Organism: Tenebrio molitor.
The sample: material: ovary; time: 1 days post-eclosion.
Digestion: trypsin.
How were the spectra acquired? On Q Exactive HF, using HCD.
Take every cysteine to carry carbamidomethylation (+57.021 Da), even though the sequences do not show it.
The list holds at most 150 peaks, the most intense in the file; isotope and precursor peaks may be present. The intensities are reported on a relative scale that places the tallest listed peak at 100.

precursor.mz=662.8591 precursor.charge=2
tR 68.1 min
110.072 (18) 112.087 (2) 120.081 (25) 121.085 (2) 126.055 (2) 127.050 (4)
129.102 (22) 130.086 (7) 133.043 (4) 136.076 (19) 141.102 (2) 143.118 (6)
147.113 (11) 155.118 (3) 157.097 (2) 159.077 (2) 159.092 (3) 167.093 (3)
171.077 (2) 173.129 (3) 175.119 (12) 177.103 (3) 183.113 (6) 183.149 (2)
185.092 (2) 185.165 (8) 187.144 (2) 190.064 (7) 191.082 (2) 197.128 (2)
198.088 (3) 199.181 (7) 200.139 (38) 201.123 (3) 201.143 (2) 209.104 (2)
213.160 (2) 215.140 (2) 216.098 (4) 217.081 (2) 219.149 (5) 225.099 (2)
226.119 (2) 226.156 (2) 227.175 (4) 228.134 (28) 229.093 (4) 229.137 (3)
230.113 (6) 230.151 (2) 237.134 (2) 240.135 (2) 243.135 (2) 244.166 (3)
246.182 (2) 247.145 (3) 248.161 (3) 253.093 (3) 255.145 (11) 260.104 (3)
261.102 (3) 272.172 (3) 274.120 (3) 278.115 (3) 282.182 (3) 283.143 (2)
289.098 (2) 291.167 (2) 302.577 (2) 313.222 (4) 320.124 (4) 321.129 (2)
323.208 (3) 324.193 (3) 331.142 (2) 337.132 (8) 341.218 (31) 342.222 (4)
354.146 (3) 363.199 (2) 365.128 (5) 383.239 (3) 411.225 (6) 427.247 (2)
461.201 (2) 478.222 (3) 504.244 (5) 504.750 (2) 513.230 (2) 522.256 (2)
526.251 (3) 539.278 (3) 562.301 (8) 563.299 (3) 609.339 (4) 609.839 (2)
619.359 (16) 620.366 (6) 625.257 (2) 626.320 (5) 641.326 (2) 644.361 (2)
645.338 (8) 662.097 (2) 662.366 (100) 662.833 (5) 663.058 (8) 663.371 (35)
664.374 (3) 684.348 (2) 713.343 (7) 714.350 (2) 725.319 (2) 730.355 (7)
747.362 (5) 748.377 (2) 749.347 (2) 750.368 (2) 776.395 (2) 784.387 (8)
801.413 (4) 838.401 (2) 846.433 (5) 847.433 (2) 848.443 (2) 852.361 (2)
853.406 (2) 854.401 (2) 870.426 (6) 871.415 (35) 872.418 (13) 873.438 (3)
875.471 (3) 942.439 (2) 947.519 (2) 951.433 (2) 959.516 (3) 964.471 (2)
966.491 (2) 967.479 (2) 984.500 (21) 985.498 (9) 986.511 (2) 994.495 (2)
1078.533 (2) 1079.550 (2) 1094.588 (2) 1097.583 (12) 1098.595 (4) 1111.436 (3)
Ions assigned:
147.113 y1 +K
248.161 y2 +T
411.225 y3 +Y
539.278 y4 +Q
626.320 y5 +S
713.343 y6 +S
784.387 y7 +A
871.415 y8 +S
984.500 y9 +I
1097.583 y10 +L
228.134 b2 +NL
341.218 b3 +L
129.102 y1-H2O
130.086 y1-NH3
230.151 y2-H2O
522.256 y4-NH3
853.406 y8-H2O
966.491 y9-H2O
967.479 y9-NH3
323.208 b3-H2O
324.193 b3-NH3
200.139 a2
313.222 a3
159.077 int. SA
173.129 int. IS-CO
183.113 int. IS-H2O
198.088 int. SQ-H2O
199.181 int. LL-CO
201.123 int. IS
216.098 int. SQ
227.175 int. LL
136.076 imm Y
201.143 a2 iso1
229.137 b2 iso1
342.222 b3 iso1
714.350 y6 iso1
872.418 y8 iso1
985.498 y9 iso1
1098.595 y10 iso1
Putative peptide: NLLISASSQYTK
P(correct): 99%
Formula: C58H97N15O20; Calculated monoisotopic mass: 1323.7034 Da; Error: +0.2 ppm; Backbone bonds with an ion: 10 of 11; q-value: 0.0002; Measured neutral mass: 1323.704 Da